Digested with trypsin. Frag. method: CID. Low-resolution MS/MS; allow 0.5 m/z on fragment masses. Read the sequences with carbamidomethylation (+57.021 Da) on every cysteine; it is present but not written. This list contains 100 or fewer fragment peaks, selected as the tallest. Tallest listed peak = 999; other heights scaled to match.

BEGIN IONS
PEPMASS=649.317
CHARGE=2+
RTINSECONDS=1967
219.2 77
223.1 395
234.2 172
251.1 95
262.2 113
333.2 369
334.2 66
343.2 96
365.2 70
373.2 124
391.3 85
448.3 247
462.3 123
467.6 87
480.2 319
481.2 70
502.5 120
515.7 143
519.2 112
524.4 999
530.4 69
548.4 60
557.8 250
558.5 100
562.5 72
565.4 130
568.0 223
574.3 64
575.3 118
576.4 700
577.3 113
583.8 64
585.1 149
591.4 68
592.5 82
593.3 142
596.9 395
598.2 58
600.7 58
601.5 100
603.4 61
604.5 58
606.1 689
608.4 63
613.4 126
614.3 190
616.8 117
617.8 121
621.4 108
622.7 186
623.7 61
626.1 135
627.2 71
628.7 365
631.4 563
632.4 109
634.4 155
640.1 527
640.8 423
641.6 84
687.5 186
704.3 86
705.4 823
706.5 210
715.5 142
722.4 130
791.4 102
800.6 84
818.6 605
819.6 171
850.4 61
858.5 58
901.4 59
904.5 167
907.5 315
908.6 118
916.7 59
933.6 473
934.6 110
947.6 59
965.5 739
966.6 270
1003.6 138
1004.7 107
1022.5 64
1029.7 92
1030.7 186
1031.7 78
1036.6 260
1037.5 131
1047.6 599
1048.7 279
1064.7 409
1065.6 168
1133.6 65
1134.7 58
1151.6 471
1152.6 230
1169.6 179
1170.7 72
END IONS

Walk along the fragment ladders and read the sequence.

Precursor neutral mass is 1296.619 Da (m/z 649.317, charge state 2+).

The y-ion series, read from the C-terminus, with a start of 19.018 (water plus a proton):
y2 234.2: +215.2 = maybe K/Q + S, or N + T; order not shown
y3 333.2: +99.0 = V
y4 448.3: +115.1 = D
y5 576.4: +128.1 = K/Q
y6 705.4: +129.0 = E
y7 818.6: +113.2 = L/I
y8 933.6: +115.0 = D
y9 1047.6: +114.0 = N
From: last y ion; to: whole peptide (MH+); difference: 250.0 = maybe H + L/I, or S + Y; order not shown

b-ion ladder, read starting at the N-terminus, from a single proton (1.007):
b2 251.1: +250.1 = maybe H + L/I, or S + Y; order not shown
b3 365.2: +114.1 = N
b4 480.2: +115.0 = D
b5 593.3: +113.1 = L/I
b6 722.4: +129.1 = E
b7 850.4: +128.0 = K/Q
b8 965.5: +115.1 = D
b9 1064.7: +99.2 = V
b10 1151.6: +86.9 = S
Beyond the last b ion, up to the whole peptide (MH+, less water): 128.0 = K/Q

What the steps support is <gap 250.1>NDLE(K/Q)DVS(K/Q); they leave the rest open. L is written for L/I.

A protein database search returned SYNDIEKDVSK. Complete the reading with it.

- SY: calculated 250.095, observed 250.1
The peptide's calculated mass is 1296.620 Da.

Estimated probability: 99%
Fragment matches: 234.2 y2; 333.2 y3; 448.3 y4; 576.4 y5; 705.4 y6; 818.6 y7; 933.6 y8; 1047.6 y9; 524.4 y9^2; 606.1 y10^2; 251.1 b2; 365.2 b3; 480.2 b4; 593.3 b5; 722.4 b6; 850.4 b7; 965.5 b8; 1064.7 b9; 1151.6 b10; 687.5 y6-18; 575.3 b5-18; 704.3 b6-18; 947.6 b8-18; 1133.6 b10-18; 223.1 a2; 640.1 prec-18^2; 481.2 b4 13C; 577.3 y5 13C; 706.5 y6 13C; 819.6 y7 13C; 934.6 y8 13C; 966.6 b8 13C; 1048.7 y9 13C; 1065.6 b9 13C; 1152.6 b10 13C